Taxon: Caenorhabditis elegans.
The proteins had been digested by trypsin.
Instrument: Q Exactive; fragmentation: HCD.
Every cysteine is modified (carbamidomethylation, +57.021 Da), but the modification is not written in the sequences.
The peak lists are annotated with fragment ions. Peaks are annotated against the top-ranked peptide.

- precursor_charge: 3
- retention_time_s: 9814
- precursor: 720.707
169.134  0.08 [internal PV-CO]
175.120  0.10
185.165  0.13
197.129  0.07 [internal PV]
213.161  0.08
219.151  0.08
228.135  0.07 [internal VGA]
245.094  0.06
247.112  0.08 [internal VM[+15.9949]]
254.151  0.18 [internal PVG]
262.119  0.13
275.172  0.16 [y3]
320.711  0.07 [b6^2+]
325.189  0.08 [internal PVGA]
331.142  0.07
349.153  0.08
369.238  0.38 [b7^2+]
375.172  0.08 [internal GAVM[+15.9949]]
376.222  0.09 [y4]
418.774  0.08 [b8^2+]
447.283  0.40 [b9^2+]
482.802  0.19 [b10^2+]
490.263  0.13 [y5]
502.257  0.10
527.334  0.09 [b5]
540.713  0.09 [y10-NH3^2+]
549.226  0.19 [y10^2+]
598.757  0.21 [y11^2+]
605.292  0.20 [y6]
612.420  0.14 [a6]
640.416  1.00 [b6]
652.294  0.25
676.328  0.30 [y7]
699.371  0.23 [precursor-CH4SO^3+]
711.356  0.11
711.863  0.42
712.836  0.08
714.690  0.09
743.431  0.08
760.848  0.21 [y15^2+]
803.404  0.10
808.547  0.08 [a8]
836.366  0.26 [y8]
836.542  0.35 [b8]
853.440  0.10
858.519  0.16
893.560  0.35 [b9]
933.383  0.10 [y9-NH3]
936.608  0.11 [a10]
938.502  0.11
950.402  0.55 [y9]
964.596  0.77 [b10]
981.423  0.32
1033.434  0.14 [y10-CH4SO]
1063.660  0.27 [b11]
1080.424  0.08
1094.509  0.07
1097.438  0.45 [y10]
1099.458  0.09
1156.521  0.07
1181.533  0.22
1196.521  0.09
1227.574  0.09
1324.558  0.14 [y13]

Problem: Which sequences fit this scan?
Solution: RISLGLPVGAVM[+15.9949]NCADNTGAK (99%)